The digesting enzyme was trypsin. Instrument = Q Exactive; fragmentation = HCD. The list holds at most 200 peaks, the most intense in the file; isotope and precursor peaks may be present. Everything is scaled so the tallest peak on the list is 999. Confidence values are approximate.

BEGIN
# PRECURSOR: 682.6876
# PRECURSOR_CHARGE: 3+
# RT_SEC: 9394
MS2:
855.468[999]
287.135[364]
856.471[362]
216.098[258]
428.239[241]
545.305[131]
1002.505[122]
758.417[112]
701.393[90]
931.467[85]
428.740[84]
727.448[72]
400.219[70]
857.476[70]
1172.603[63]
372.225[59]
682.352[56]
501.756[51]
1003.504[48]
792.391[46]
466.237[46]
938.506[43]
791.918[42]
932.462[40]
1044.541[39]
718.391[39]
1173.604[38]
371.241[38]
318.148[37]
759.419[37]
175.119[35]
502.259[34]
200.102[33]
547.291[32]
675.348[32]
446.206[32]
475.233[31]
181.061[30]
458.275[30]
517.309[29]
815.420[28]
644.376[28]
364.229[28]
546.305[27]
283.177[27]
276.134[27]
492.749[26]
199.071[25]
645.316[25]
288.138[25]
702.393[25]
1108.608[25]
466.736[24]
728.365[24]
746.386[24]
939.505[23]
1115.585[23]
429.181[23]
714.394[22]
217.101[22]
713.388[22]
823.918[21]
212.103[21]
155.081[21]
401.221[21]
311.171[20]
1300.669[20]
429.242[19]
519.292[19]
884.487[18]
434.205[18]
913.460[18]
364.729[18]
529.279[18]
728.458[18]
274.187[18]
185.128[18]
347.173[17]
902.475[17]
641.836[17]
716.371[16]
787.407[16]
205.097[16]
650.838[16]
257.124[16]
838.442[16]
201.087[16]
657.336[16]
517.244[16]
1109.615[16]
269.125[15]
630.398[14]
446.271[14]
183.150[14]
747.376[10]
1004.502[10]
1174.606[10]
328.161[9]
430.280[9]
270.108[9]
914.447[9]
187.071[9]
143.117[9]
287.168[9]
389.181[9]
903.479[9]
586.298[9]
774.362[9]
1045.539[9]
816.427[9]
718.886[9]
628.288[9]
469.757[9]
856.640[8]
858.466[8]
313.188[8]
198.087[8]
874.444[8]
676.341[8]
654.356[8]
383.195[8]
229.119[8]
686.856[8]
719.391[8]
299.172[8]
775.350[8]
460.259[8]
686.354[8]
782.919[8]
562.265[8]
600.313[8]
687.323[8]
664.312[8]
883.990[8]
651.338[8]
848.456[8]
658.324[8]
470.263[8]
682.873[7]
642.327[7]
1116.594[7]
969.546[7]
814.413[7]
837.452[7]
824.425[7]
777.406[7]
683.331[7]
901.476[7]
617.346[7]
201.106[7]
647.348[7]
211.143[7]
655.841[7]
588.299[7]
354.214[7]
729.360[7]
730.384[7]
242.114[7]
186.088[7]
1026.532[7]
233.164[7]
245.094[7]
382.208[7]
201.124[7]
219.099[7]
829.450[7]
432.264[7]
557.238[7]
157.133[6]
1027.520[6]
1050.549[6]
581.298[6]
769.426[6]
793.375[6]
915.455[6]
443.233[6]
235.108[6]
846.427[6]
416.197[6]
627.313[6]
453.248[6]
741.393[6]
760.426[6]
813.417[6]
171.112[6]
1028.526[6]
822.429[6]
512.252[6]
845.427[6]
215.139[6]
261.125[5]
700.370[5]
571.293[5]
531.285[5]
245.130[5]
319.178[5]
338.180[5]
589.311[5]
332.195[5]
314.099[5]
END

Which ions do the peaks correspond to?
855.468 = y(9); 287.135 = b(3); 856.471 = y(9) 13C; 216.098 = b(2); 428.239 = y(9)^2+; 545.305 = y(5); 1002.505 = y(10); 758.417 = y(8); 701.393 = y(7); 931.467 = b(10); 428.740 = y(9)^2+ 13C; 400.219 = b(4); 857.476 = y(9) 13C2; 1172.603 = y(12); 372.225 = a(4); 501.756 = y(10)^2+; 1003.504 = y(10) 13C; 938.506 = y(10)-CH4SO; 791.918 = y(17)-CH4SO^2+; 932.462 = b(10) 13C; 1044.541 = b(11); 718.391 = a(8); 1173.604 = y(12) 13C; 371.241 = y(3); 318.148 = internal-GLM[+15.9949]; 759.419 = y(8) 13C; 175.119 = y(1); 502.259 = y(10)^2+ 13C; 200.102 = internal-QA; 547.291 = b(5); 675.348 = b(7); 446.206 = internal-QGLM[+15.9949]; 458.275 = y(4); 644.376 = y(6); 546.305 = y(5) 13C; 276.134 = internal-FGA; 492.749 = y(10)-H2O^2+; 199.071 = b(2)-NH3; 288.138 = b(3) 13C; 702.393 = y(7) 13C; 1108.608 = y(12)-CH4SO; 746.386 = b(8); 939.505 = y(10)-CH4SO 13C; 1115.585 = y(11); 217.101 = internal-M[+15.9949]P-CO; 823.918 = y(17)^2+; 212.103 = internal-PGG; 155.081 = internal-PG; 401.221 = b(4) 13C; 311.171 = internal-PGGV; 1300.669 = y(13); 429.242 = y(9)^2+ 13C2; 519.292 = a(5); 913.460 = b(10)-H2O; 529.279 = b(5)-H2O; 274.187 = y(2); 185.128 = internal-AI; 347.173 = internal-FGAA; 641.836 = y(13)-H2O^2+; 205.097 = internal-FG; 650.838 = y(13)^2+; 257.124 = internal-AQG; 838.442 = y(9)-NH3; 657.336 = b(7)-H2O; 1109.615 = y(12)-CH4SO 13C; 269.125 = b(3)-H2O; 1004.502 = y(10) 13C2; 1174.606 = y(12) 13C2; 328.161 = internal-GAAQ; 270.108 = b(3)-NH3; 914.447 = b(10)-NH3; 143.117 = internal-GL-CO; 586.298 = b(6)-H2O; 1045.539 = b(11) 13C; 469.757 = y(10)-CH4SO^2+; 313.188 = internal-QAI; 198.087 = b(2)-H2O; 874.444 = b(9); 654.356 = y(14)-CH4SO^2+; 383.195 = b(4)-NH3; 686.856 = y(14)^2+ 13C; 719.391 = a(8) 13C; 299.172 = internal-QGL; 460.259 = internal-QAIF; 686.354 = y(14)^2+; 651.338 = y(13)^2+ 13C; 658.324 = b(7)-NH3; 470.263 = y(10)-CH4SO^2+ 13C; 642.327 = y(13)-NH3^2+; 1116.594 = y(11) 13C; 837.452 = y(9)-H2O; 824.425 = y(17)^2+ 13C; 201.106 = internal-QA 13C; 647.348 = a(7); 354.214 = y(3)-NH3; 186.088 = internal-QG; 1026.532 = b(11)-H2O; 245.094 = internal-M[+15.9949]P; 382.208 = b(4)-H2O; 157.133 = internal-AI-CO; 1027.520 = b(11)-NH3; 915.455 = b(10)-NH3 13C; 741.393 = y(8)-NH3; 760.426 = y(8) 13C2; 171.112 = internal-GL; 1028.526 = b(11)-NH3 13C; 261.125 = internal-LM[+15.9949]; 332.195 = internal-AIF

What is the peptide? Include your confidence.
SQAIFGAAQGLM[+15.9949]PGGVSSPVR - 0.99

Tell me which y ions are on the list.
y1, y2, y3, y4, y5, y6, y7, y8, y9, y10, y11, y12, y13, y14 and y17.

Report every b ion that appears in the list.
b2, b3, b4, b5, b7, b8, b9, b10 and b11.

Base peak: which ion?
Peak m/z 855.468 -> y(9): the last 9 residues (PGGVSSPVR), charge 1+.